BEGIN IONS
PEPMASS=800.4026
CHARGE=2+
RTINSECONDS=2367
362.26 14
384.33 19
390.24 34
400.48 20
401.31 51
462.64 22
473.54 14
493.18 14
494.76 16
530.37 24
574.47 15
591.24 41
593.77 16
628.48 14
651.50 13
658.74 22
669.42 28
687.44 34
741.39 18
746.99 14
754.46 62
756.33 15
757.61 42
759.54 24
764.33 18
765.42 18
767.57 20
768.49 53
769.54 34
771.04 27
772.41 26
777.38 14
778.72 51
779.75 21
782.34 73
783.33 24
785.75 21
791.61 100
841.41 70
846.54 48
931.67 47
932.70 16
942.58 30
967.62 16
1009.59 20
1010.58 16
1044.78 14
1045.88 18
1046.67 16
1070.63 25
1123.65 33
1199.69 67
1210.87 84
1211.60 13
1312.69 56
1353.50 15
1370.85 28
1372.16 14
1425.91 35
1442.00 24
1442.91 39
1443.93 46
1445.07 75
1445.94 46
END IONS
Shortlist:
* (+229.16)-C(+57.02)SNYSTQELLR - 0.99
Modifications: a TMT 6/10/11-plex tag on the N-terminus and carbamidomethylation on C1
Precursor mass error: -1.2 ppm
Matched intensity: 43%
Cleavages seen: 10 of 10
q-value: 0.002
From protein: Dynamin-1-like protein (Dnm1l, Q8K1M6)
Location: 446-456
Observed mass: 1598.791 Da
Order taken from the database: none
What each peak is: 362.26: a1; 384.33: y3-NH3; 390.24: b1; 401.31: y3; 530.37: y4; 574.47: b3-NH3; 591.24: b3; 754.46: b4; 759.54: y6; 791.61: prec-H2O^2; 841.41: b5; 846.54: y7; 942.58: b6; 1009.59: y8; 1010.58: y8 M+1; 1070.63: b7; 1123.65: y9; 1199.69: b8; 1210.87: y10; 1312.69: b9; 1425.91: b10

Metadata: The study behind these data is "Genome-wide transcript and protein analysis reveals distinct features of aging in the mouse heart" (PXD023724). The biological source of the sample is Mus musculus. enzyme=trypsin. These are CID spectra acquired on Orbitrap Fusion. MS2 resolution: low (0.5 m/z tolerance).